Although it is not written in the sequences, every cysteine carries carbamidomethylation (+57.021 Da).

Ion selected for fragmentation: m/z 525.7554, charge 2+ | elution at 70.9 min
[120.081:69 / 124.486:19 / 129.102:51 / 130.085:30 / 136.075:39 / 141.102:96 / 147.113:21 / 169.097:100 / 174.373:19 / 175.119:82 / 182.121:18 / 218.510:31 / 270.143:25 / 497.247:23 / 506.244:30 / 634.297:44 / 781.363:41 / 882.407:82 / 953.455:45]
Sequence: PATFQAMER (prob. 0.99)
Theoretical neutral mass: 1049.4964 Da
Precursor mass error: -0.2 ppm
Bonds covered: 6 of 8
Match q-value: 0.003
Source protein: Acetyl-CoA carboxylase (CUT6, A0A9P8NP38)
Location: 332-340
Order not fixed by the main ion series: A6-E8
Annotation:
- 175.119: y1
- 506.244: y4
- 634.297: y5
- 781.363: y6
- 882.407: y7
- 953.455: y8
- 169.097: b2
- 270.143: b3
- 141.102: a2
- 120.081: immonium F

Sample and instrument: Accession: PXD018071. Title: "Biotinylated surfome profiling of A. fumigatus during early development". Organism of origin: Aspergillus fumigatus CEA10. Surface biotinylation, bead disruption, PBS then SDS extraction, streptavidin enrichment, trypsin/Lys-C digestion, nanoLC Q Exactive HF data-dependent MS2 (Top15), two analytical replicates. Recorded for this sample: strain: CEA10; extract: SDS buffer extract. For digestion, trypsin was used. The measurements were made on Q Exactive HF.